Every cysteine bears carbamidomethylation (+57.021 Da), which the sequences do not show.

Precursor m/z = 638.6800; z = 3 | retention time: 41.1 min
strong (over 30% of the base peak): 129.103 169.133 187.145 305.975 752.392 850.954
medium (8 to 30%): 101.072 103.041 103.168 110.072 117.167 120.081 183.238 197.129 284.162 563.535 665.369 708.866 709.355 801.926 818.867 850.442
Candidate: TLPVSSLVEEGEKQNKR
Match confidence: 90%
Calculated monoisotopic mass: 1913.0218 Da
Precursor mass error: -1.9 ppm
From protein: DmX-like protein 1 (DMXL1, Q9Y485)
Neutral mass: 1913.018 Da
Stretches of unproven order: T1-L2, L7-R17
Fragment matches:
101.072 Imm-Q
187.145 a2
197.129 b2-H2O
284.162 int PVS
665.369 y11^2
708.866 y12^2
752.392 y13^2
801.926 y14^2
850.442 y15^2

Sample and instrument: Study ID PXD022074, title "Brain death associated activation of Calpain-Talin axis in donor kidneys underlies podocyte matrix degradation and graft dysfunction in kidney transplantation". Species sampled: Homo sapiens. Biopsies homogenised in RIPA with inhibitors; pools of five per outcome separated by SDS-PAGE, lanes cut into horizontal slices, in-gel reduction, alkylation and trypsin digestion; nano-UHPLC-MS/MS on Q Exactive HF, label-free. Digest: trypsin. Measured on Q Exactive HF.